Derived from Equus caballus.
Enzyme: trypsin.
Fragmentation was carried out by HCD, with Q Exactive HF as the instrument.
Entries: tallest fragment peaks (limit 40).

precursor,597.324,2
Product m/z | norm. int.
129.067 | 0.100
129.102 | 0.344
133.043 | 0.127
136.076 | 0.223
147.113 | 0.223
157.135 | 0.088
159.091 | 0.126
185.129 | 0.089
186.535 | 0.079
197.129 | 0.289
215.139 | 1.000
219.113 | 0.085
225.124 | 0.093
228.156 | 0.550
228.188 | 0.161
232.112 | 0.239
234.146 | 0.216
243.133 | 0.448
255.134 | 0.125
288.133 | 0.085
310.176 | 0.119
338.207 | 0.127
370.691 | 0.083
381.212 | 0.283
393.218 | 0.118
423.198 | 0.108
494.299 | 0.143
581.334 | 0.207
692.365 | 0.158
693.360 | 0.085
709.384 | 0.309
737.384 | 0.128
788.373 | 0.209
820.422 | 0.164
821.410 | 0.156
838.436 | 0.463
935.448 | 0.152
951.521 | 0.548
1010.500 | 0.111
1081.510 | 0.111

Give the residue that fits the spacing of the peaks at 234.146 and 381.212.
The spacing of 147.066 matches phenylalanine (F), whose residue mass is 147.068.

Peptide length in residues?
The peptide has 10 residues.

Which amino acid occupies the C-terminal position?
It is lysine (K).

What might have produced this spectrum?
EILEQSLFSK
Confidence: secure, 99%

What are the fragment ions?
129.102 → y(1)-H2O+
147.113 → y(1)+
215.139 → a(2)+
225.124 → b(2)-H2O+
234.146 → y(2)+
243.133 → b(2)+
338.207 → b(3)-H2O+
381.212 → y(3)+
494.299 → y(4)+
581.334 → y(5)+
692.365 → y(6)-NH3+
709.384 → y(6)+
820.422 → y(7)-H2O+
821.410 → y(7)-NH3+
838.436 → y(7)+
951.521 → y(8)+

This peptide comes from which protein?
Protein HTATIP2 (HTATIP2, A0A9L0SB13), residues 72 to 81; number of other genes with the same peptide: 1.

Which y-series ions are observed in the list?
y1, y2, y3, y4, y5, y6, y7 and y8.

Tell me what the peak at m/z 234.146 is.
The ion y(2)+ accounts for m/z 234.146: the last 2 residues (SK), charge 1+.

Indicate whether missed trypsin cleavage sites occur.
None present.